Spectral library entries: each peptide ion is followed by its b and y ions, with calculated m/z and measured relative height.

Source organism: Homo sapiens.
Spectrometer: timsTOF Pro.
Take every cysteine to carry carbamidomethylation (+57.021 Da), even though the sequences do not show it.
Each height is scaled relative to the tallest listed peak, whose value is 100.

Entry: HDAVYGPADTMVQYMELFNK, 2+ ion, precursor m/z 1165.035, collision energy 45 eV
324.130   72 b3; 408.224   100 y3; 423.199   54 b4; 521.308   75 y4; 586.262   19 b5; 643.283   32 b6;
1403.670   14 y11; 1518.697   80 y12

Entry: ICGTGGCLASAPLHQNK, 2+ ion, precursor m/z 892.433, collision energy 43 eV
261.156   74 y2; 274.122   62 b2; 331.143   95 b3; 389.214   38 y3; 432.191   16 b4; 489.213   39 b5;
526.273   100 y4; 546.234   33 b6; 639.357   40 y5; 706.265   33 b7; 736.410   93 y6; 807.447   18 y7;
819.349   26 b8; 894.479   78 y8; 965.516   9 y9; 977.418   41 b10; 1048.455   21 b11; 1078.600   38 y10;
1238.631   8 y11; 1352.674   26 y13; 1510.743   8 y15

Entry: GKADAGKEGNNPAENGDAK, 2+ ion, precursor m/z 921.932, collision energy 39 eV
218.150   56 y2; 372.188   100 b4; 390.198   34 y4; 443.225   38 b5; 504.241   75 y5; 628.341   76 b7;
633.284   85 y6; 704.321   14 y7; 757.384   63 b8; 801.374   44 y8; 814.405   28 b9; 928.448   14 b10;
1042.491   32 b11; 1086.481   54 y11; 1215.524   17 y12; 1343.619   15 y13; 1625.715   14 b17

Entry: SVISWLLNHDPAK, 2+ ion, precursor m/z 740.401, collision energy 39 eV
315.203   19 y3; 387.224   56 b4; 430.230   100 y4; 567.289   38 y5; 573.303   46 b5; 794.416   44 y7;
907.500   50 y8; 1093.579   19 y9; 1165.600   54 b10; 1293.695   23 y11

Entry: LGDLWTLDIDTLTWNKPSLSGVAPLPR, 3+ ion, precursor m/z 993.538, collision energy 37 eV
272.172   33 y2; 286.140   38 b3; 385.256   50 y3; 399.224   53 b4; 482.309   59 y4; 547.322   20 y11++;
553.346   51 y5; 585.303   63 b5; 611.369   44 y12++; 652.414   40 y6; 668.391   69 y13++; 686.351   48 b6;
709.436   34 y7; 761.430   48 y14++; 796.468   32 y8; 799.435   42 b7; 811.954   52 y15++; 914.462   37 b8;
919.020   100 y17++; 976.534   48 y18++; 1027.546   40 b9; 1033.076   67 y19++; 1090.589   60 y20++; 1092.073   37 b19++;
1093.636   17 y11; 1142.573   23 b10; 1147.131   35 y21++; 1197.655   81 y22++; 1290.695   39 y23++; 1354.221   8 b25++;
1356.705   19 b12

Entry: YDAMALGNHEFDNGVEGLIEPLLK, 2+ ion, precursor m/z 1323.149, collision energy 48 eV
260.197   80 y2; 470.334   100 y4; 481.175   29 b4; 552.212   15 b5; 599.376   32 y5; 712.460   89 y6;
836.361   87 b8; 882.566   48 y8; 1102.462   38 b10

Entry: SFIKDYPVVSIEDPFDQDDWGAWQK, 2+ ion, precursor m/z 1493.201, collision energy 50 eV
532.288   52 y4; 589.309   14 y5; 591.314   45 b5; 754.377   15 b6; 775.389   41 y6; 890.416   37 y7;
950.498   15 b8; 1049.567   49 b9; 1133.501   14 y9; 1249.683   30 b11; 1492.649   100 y12; 1493.752   82 b13

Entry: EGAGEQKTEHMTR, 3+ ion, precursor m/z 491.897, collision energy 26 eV
276.167   27 y2; 315.130   100 b4; 337.158   67 y5++; 387.682   95 y6++; 407.207   17 y3; 451.729   45 y7++;
515.759   27 y8++; 544.266   76 y4; 580.280   13 y9++; 599.761   22 b11++; 608.791   60 y10++; 644.309   26 y11++;
672.820   28 y12++; 673.309   12 y5; 700.326   13 b7; 774.356   95 y6; 902.451   11 y7

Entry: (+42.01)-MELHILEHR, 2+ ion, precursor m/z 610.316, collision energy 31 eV
303.101   39 b2; 312.178   29 y2; 416.185   39 b3; 441.220   18 y3; 553.244   28 b4; 554.305   62 y4;
666.328   64 b5; 667.389   100 y5; 804.448   26 y6; 917.532   39 y7; 1046.574   8 y8